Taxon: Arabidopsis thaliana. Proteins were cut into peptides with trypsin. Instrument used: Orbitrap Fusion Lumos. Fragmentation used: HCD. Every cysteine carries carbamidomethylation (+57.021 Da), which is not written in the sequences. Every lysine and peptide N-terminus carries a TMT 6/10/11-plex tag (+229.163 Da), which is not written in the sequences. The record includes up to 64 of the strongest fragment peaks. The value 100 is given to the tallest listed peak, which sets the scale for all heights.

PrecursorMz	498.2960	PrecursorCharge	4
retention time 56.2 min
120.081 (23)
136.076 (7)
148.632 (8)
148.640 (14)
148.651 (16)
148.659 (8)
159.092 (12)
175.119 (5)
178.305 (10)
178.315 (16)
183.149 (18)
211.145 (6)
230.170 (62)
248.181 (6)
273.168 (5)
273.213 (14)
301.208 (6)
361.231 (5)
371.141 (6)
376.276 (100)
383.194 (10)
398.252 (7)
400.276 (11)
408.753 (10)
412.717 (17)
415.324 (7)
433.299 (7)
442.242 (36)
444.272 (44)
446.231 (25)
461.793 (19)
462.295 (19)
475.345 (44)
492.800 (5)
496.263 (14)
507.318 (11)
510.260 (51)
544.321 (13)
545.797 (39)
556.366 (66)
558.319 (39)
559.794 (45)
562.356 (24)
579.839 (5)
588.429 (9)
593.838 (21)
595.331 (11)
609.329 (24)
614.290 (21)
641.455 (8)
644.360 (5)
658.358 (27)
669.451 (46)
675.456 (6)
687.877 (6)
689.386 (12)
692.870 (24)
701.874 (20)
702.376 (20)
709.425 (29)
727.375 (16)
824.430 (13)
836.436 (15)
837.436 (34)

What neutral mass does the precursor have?
Applying (m/z − 1.00728) × 4 yields 1989.155 Da.

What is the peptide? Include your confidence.
1) DNKAPMAESLVK	0.99

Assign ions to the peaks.
y1 at 376.276, whole tag at 230.170, y2 at 475.345, b4++ at 444.272, b6++ at 558.319, b8++ at 658.358, b9-H2O++ at 692.870, b7++ at 593.838, b9++ iso1 at 702.376, b9++ at 701.874, b3++ at 408.753, y3 at 588.429, y4 at 675.456, b5++ at 492.800

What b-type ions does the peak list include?
b3, b4, b5, b6, b7, b8 and b9.

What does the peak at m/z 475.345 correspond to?
Ion y2 is the peak at m/z 475.345: the last 2 residues (VK), charge 1+.

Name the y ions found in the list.
y1, y2, y3 and y4.